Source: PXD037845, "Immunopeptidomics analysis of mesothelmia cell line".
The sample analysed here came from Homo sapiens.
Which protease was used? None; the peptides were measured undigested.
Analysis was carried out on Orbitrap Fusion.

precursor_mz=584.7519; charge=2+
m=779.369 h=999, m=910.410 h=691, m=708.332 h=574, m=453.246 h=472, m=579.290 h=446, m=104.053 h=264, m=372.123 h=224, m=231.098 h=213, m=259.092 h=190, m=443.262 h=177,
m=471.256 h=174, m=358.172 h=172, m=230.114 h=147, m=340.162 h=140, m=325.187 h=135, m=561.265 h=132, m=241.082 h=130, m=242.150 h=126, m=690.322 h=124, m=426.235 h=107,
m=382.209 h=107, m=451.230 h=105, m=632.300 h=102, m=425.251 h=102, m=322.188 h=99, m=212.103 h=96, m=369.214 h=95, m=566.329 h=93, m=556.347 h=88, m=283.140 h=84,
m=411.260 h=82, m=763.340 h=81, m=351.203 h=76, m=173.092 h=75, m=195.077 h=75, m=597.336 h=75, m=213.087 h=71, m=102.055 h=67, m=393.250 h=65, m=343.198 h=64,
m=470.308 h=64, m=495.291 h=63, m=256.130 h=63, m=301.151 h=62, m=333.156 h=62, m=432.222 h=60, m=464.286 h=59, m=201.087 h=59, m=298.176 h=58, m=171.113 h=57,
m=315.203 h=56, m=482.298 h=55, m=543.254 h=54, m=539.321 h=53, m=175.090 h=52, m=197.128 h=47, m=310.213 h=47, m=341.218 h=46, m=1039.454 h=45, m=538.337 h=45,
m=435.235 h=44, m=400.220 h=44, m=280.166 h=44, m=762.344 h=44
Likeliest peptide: EEMAEQERF - 0.99
Calculated mass: 1167.4866 Da
Share of listed intensity explained: 51%
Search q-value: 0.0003
Protein match: Nuclear pore complex protein Nup133 (NUP133, Q8WUM0)
Assignments:
102.055 → a1
104.053 → imm(M)
173.092 → int. AE-CO
201.087 → int. AE
231.098 → a2
241.082 → b2-H2O
259.092 → b2
322.188 → y2
372.123 → b3-H2O
451.230 → y3
543.254 → int. EQER
579.290 → y4
690.322 → y5-H2O
708.332 → y5
762.344 → y6-NH3
779.369 → y6
910.410 → y7
1039.454 → y8